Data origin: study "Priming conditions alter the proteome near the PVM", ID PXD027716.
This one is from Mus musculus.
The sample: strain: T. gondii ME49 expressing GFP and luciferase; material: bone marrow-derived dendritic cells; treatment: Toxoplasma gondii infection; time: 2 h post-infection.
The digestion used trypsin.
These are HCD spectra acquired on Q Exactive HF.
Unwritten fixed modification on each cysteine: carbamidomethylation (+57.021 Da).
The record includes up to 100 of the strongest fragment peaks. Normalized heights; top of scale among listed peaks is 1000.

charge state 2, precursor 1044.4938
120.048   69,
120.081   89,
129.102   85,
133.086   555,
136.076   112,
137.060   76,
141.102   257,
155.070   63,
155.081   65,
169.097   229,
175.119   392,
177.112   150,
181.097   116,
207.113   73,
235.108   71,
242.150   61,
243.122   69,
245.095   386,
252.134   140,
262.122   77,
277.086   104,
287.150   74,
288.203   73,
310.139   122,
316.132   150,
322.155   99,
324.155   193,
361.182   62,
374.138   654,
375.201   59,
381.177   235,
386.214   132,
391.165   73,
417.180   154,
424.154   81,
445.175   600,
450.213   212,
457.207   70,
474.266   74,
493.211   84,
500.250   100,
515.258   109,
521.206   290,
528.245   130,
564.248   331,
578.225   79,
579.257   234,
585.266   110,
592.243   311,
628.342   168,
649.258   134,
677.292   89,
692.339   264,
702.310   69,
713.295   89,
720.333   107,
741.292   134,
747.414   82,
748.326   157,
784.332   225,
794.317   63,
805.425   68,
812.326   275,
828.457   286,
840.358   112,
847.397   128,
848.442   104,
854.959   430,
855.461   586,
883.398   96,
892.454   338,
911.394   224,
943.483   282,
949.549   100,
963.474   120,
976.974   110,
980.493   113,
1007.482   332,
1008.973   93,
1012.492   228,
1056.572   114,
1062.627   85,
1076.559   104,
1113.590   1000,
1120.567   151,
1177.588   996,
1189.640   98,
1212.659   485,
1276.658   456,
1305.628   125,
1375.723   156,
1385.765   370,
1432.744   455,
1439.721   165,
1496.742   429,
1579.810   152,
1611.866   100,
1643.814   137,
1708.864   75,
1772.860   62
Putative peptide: APM(+15.99)EFGYVGIDSILEQM(+15.99)R
Match confidence: near certain, 99%
Mods: oxidation on M3 and oxidation on M17
Molecular formula: C91H142N22O30S2
Calculated monoisotopic mass: 2086.9704 Da
Error: +1.3 ppm
Matched intensity: 69%
Bond coverage: 17 of 17
Protein: Septin-9 (Septin9, Q80UG5)
Position in protein: 270-287
Organism: Mus musculus
Residues whose order the peaks leave open: none
Labelled peaks: y1 175.119, y2 322.155, y3 450.213, y4 579.257, y5 692.339, y6 805.425, y7 892.454, y8 1007.482, y9 1120.567, y10 1177.588, y11 1276.658, y12 1439.721, y13 1496.742, y14 1643.814, y15 1772.860, y17²⁺ 1008.973, b2 169.097, b3 316.132, b4 445.175, b5 592.243, b7 812.326, b8 911.394, y3-CH4SO 386.214, y4-CH4SO 515.258, y5-CH4SO 628.342, y7-CH4SO 828.457, y8-CH4SO 943.483, y9-CH4SO 1056.572, y10-CH4SO 1113.590, y11-CH4SO 1212.659, y12-CH4SO 1375.723, y13-CH4SO 1432.744, y14-CH4SO 1579.810, y15-CH4SO 1708.864, y17-CH4SO²⁺ 976.974, b3-CH4SO 252.134, b4-CH4SO 381.177, b5-CH4SO 528.245, b6-CH4SO 585.266, b7-CH4SO 748.326, b7-H2O 794.317, b8-CH4SO 847.397, a2 141.102, a4 417.180, a5 564.248, a7 784.332, a8 883.398, prec-CH4SO²⁺ 1012.492, PM(+15.99)E internal 374.138, M(+15.99)EF internal 424.154, PM(+15.99)EF internal 521.206, PM(+15.99)EFG internal 578.225, PM(+15.99)EFGY internal 741.292, imm. F 120.081, imm. Y 136.076